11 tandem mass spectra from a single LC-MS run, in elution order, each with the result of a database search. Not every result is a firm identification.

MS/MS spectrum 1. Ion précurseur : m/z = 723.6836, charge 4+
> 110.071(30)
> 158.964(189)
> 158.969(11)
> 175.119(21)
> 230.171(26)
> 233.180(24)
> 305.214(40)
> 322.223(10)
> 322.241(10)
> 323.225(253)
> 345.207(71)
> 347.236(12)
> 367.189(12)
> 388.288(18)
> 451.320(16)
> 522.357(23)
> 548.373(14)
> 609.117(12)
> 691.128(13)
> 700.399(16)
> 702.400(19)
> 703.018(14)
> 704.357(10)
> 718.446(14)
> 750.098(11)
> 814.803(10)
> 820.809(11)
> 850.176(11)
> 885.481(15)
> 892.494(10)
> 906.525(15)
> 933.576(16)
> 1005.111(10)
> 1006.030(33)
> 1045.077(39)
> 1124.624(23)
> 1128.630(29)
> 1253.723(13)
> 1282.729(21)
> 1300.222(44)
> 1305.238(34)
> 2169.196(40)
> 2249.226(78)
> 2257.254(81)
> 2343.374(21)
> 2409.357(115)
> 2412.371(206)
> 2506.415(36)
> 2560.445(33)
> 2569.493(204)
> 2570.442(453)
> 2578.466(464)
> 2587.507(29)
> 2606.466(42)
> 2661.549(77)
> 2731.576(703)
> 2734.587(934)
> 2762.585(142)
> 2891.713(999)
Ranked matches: unidentified

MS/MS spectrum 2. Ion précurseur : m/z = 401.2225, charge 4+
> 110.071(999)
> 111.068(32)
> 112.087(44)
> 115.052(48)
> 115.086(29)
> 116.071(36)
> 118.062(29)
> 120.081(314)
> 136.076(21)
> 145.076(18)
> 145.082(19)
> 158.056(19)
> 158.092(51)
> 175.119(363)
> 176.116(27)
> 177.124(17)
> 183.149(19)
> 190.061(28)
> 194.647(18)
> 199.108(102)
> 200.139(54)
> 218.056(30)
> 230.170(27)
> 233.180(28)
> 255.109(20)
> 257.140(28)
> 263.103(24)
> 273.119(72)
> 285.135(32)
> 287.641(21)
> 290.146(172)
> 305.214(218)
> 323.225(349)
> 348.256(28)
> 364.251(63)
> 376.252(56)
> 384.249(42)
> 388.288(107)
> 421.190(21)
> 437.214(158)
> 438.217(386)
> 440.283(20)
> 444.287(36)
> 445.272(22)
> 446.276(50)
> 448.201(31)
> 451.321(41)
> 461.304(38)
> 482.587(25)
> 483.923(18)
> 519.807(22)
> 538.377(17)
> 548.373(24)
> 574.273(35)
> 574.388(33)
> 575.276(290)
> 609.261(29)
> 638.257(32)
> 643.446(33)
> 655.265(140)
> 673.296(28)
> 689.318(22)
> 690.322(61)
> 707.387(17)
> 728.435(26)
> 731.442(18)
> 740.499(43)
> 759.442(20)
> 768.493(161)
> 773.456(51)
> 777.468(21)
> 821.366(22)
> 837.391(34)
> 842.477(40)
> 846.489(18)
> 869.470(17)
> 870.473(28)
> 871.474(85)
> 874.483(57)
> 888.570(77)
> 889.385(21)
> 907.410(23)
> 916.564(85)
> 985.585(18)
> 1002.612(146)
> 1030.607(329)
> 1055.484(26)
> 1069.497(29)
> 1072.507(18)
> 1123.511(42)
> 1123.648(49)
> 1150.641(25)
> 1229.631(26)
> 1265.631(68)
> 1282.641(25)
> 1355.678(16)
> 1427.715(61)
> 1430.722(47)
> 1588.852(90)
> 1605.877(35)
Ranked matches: unknown

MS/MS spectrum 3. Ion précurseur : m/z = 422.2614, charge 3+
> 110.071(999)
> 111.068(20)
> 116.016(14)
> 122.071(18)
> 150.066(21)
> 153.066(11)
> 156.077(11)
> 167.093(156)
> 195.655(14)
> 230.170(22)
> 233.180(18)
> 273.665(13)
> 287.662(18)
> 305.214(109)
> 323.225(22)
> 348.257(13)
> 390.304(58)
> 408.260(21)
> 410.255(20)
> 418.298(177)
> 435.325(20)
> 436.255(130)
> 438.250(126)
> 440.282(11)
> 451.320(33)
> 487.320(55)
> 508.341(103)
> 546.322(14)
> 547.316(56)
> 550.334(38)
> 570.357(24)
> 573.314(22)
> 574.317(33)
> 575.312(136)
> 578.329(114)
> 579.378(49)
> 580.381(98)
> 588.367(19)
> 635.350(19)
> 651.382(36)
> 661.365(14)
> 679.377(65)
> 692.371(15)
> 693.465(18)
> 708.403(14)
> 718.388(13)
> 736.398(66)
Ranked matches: not identified

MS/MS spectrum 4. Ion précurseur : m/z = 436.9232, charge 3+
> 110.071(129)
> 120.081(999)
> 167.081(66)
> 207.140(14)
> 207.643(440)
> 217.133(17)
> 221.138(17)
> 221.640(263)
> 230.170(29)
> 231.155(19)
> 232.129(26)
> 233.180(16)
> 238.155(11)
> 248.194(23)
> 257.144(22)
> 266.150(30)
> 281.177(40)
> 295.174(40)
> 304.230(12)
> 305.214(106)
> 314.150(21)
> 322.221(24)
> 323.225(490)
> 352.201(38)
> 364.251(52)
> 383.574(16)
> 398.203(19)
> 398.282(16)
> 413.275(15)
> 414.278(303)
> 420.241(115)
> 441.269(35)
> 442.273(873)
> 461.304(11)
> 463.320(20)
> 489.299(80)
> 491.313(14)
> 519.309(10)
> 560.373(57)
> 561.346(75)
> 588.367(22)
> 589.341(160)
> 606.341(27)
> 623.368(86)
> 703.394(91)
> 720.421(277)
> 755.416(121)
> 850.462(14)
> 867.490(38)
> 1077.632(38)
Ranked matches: no reliable match

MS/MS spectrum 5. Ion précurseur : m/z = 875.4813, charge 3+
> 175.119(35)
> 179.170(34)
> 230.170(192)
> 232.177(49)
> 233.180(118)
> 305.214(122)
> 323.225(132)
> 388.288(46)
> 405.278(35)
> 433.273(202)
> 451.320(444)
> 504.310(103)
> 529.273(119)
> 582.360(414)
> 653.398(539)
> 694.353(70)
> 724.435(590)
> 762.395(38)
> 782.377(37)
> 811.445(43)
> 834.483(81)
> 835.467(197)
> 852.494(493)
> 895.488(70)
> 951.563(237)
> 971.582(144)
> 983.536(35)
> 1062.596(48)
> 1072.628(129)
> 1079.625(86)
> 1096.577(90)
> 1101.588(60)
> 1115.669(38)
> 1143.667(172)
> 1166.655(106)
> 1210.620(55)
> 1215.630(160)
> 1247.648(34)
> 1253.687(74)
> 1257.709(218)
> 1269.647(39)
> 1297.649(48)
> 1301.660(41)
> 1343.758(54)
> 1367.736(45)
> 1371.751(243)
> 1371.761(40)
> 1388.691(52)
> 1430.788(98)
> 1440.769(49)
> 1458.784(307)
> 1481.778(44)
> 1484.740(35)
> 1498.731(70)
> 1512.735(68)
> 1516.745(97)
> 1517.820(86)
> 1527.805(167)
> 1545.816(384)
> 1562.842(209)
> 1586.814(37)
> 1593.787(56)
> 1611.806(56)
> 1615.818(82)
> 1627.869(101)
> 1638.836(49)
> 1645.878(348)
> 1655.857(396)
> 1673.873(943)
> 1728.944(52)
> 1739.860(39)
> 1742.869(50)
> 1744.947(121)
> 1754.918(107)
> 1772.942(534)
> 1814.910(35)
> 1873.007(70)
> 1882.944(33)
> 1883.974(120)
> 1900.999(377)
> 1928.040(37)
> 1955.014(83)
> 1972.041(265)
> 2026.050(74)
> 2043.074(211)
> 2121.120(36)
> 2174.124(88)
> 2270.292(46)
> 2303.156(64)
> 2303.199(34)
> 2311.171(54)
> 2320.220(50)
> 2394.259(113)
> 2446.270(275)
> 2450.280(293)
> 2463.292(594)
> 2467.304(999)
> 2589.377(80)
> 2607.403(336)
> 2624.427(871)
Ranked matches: no reliable match

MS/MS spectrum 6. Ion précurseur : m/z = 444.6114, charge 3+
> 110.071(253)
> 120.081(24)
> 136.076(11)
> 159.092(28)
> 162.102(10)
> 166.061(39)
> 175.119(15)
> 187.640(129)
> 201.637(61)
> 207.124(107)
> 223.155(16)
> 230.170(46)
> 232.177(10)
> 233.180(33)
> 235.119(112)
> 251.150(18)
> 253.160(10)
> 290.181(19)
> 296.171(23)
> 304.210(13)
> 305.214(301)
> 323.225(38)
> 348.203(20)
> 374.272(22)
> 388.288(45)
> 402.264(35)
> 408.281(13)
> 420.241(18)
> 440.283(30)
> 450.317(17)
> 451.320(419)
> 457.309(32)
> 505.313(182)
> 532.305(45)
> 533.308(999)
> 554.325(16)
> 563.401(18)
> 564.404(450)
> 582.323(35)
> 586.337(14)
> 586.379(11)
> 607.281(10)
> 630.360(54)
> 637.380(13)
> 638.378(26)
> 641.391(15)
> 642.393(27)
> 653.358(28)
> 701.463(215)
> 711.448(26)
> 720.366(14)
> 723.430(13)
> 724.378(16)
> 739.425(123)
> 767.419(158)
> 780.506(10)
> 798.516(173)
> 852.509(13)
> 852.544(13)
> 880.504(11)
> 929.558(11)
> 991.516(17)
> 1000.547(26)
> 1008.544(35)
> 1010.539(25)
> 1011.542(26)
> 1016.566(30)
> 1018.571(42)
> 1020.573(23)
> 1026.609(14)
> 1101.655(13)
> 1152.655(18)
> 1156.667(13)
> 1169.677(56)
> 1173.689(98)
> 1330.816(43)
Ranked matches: no reliable match

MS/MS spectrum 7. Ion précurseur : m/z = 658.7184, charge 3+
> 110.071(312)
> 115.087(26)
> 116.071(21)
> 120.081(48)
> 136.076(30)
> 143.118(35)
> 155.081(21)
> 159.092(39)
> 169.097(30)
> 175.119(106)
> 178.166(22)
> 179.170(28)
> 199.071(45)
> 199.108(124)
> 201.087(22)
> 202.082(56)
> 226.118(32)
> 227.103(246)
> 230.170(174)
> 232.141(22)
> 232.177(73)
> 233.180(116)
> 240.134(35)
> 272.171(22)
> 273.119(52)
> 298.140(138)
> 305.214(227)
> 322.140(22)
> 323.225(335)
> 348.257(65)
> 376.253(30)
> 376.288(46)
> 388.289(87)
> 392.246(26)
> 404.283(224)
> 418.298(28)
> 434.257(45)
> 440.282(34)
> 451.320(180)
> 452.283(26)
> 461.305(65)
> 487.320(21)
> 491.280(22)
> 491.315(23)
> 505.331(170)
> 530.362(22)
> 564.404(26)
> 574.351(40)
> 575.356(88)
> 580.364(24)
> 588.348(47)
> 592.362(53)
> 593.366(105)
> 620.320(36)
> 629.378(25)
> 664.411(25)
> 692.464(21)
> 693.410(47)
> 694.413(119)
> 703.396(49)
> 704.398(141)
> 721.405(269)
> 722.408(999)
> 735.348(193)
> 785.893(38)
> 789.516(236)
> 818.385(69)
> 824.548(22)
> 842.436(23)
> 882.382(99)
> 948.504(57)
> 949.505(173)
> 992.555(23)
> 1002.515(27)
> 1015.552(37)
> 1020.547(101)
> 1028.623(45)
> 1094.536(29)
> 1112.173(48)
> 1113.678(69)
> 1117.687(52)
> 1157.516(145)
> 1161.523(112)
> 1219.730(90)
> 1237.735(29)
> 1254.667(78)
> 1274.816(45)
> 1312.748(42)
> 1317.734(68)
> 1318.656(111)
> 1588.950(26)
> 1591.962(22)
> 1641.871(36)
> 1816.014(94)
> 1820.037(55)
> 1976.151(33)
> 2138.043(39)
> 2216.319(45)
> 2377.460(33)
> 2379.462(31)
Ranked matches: unidentified

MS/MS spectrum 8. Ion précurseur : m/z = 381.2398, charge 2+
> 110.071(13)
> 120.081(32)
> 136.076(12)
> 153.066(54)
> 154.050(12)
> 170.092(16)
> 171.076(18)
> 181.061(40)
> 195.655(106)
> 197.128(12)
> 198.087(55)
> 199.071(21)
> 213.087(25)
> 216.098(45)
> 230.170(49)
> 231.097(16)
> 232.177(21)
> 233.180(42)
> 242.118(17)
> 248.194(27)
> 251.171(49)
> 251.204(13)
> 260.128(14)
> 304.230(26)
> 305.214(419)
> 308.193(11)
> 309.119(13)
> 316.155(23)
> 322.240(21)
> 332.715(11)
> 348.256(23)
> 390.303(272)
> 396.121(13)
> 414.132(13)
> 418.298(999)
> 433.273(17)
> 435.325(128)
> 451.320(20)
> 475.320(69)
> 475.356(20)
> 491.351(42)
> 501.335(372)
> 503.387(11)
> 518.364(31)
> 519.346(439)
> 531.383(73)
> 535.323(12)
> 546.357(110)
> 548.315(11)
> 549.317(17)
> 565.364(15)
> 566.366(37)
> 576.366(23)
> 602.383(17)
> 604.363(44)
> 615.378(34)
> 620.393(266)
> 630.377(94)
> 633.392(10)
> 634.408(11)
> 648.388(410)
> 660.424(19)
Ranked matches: no reliable match

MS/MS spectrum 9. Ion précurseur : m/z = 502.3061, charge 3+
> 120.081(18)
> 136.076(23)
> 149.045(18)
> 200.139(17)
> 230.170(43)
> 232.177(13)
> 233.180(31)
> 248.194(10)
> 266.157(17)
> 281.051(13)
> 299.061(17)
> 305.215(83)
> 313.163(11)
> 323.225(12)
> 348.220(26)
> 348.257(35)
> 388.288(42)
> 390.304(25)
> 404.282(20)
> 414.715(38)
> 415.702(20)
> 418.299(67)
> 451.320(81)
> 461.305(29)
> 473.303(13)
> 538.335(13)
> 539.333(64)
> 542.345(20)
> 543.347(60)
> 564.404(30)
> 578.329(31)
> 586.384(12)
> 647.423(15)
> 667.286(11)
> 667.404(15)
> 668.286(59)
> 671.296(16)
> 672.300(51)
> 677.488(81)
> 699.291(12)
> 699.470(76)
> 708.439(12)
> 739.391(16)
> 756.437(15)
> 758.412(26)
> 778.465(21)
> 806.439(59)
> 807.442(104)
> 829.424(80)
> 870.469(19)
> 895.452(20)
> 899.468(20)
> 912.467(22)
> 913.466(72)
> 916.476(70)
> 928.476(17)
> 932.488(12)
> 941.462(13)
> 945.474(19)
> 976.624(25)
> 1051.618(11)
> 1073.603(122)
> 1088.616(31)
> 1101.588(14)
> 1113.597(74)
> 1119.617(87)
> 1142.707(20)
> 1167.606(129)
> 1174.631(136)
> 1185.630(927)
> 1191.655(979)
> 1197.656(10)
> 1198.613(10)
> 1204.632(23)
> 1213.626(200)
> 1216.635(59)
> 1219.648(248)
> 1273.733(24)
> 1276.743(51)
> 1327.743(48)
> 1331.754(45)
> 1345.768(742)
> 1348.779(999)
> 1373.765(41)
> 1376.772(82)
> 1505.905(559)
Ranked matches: no reliable match

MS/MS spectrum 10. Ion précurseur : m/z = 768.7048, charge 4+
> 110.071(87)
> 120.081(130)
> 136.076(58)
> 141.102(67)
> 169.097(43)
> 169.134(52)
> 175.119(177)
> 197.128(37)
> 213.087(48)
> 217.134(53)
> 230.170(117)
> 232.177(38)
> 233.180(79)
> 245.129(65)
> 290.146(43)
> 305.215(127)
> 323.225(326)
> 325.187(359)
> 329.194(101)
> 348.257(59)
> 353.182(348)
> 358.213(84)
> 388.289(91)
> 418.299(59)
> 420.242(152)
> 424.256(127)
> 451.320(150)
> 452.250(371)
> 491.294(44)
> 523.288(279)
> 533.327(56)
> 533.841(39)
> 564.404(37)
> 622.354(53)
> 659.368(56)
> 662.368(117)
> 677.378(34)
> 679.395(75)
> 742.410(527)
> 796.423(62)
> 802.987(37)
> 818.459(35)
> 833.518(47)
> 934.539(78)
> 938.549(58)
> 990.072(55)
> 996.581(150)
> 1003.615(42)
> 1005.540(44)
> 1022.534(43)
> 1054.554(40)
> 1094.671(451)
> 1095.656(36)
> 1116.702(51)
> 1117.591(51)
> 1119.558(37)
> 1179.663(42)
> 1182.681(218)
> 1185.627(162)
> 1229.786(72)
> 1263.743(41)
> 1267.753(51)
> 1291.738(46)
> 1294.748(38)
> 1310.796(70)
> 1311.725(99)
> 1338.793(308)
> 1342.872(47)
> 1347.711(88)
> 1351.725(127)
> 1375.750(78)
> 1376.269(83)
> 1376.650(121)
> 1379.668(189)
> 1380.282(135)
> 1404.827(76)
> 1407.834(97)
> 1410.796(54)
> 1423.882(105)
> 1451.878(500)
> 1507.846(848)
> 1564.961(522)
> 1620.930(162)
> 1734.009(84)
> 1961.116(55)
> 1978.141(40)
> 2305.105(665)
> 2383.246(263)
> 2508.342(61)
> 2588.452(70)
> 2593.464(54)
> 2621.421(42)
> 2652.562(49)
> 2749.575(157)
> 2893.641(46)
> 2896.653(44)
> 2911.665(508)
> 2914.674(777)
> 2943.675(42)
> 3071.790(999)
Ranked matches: no confident match

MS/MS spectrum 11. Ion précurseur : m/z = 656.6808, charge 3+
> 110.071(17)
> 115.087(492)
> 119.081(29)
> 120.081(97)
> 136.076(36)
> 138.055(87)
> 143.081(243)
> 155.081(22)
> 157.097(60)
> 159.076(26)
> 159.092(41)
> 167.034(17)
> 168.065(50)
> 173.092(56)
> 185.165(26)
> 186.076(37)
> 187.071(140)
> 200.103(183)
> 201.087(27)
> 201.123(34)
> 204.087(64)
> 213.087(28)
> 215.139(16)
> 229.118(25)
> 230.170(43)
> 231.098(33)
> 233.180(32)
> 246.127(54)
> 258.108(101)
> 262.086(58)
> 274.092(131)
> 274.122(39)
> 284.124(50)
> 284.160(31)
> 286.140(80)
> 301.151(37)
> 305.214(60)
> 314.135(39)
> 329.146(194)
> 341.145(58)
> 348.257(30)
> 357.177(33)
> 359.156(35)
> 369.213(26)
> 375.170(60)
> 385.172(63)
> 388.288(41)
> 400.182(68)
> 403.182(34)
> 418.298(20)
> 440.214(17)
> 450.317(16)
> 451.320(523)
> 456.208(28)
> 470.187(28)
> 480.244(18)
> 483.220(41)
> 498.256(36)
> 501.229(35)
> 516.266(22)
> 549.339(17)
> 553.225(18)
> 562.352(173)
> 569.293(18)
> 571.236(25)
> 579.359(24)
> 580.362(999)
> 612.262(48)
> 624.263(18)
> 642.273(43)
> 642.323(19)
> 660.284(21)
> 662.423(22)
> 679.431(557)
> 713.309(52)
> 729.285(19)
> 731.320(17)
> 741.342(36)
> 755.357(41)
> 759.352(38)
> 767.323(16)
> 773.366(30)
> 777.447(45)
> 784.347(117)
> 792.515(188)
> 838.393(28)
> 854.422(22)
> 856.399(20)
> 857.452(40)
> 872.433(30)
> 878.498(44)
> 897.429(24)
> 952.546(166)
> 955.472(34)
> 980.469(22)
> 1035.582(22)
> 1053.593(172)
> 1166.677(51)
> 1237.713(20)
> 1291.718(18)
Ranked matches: unknown

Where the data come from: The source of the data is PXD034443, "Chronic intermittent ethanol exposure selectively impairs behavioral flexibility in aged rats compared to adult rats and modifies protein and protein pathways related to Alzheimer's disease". The sample comes from Rattus norvegicus. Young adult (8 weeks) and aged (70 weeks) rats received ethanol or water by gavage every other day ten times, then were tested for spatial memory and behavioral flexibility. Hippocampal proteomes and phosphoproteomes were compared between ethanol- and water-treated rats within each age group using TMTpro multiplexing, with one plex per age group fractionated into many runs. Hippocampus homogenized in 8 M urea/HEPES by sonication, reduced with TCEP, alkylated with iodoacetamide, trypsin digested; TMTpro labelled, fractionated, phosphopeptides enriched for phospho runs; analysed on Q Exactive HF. The sample: material: hippocampus; time: aged (70 weeks old at start); tmt mix: ethanol gavage and water gavage rats; fraction: 16. Proteolysis: trypsin. Instrument of acquisition: Q Exactive HF.